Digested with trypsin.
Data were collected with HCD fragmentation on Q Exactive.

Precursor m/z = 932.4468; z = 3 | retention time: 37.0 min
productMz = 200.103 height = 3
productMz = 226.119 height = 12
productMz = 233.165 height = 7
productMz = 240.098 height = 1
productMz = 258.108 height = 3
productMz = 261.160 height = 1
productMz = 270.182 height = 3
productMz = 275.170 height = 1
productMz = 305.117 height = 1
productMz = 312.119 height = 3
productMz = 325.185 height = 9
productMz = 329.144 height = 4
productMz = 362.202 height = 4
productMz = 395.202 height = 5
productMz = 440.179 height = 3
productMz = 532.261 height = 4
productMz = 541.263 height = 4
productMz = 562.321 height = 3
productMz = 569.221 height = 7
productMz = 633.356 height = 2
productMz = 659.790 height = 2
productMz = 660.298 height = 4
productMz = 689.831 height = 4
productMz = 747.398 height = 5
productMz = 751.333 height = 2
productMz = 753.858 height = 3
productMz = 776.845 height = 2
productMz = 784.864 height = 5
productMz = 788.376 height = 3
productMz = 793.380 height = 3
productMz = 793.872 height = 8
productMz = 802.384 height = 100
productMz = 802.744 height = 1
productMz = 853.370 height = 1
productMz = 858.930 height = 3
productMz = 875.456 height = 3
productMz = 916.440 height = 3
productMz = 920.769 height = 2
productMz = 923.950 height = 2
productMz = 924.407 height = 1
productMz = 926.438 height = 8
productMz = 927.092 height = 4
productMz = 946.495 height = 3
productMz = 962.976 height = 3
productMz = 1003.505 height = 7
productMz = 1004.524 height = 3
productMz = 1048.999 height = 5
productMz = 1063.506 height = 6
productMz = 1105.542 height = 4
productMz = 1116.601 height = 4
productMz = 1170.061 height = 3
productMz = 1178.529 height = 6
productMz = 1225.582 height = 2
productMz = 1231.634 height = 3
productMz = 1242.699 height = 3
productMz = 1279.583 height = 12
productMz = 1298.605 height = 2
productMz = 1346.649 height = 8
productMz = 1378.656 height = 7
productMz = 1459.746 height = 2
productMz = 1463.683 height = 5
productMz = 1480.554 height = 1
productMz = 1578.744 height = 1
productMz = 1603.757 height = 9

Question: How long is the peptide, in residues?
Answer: The peptide has 27 residues.

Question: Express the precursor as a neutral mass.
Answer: Applying (m/z − 1.00728) × 3 yields 2794.319 Da.

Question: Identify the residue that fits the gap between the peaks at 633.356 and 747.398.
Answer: The separation is 114.042, consistent with asparagine (N) at residue mass 114.043.

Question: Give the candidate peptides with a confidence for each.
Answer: QAEQELGDAHEQLN[Deamidated]DLGAQNASLSGAK
Confidence: 90%
Runners-up: nothing close

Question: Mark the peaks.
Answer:
275.17,y3
362.20,y4
562.32,y6
633.36,y7
747.40,y8
875.46,y9
946.50,y10
1003.51,y11
1116.60,y12
1231.63,y13
1346.65,y14
1459.75,y15
858.93,y17(2+)
962.98,y19(2+)
1049.00,y21(2+)
1105.54,y22(2+)
1170.06,y23(2+)
1298.61,y25(2+)
200.10,b2
329.14,b3
1225.58,y24-NH3(2+)
312.12,b3-NH3
440.18,b4-NH3
569.22,b5-NH3
853.37,b8-H2O
924.41,b9-H2O
659.79,b12-H2O(2+)
926.44,precursor-H2O(3+)

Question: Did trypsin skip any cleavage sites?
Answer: None.

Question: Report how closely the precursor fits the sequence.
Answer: The error is +6.4 ppm relative to the theoretical m/z of 932.4408.

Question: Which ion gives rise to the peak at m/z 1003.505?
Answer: You are looking at y11 at m/z 1003.505, which corresponds to the last 11 residues (GAQNASLSGAK), charge 1+.

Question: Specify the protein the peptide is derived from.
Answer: Myosin heavy chain, muscle (PSYICH_LOCUS1747, A0A9P0CBR1), residues 1698 to 1724.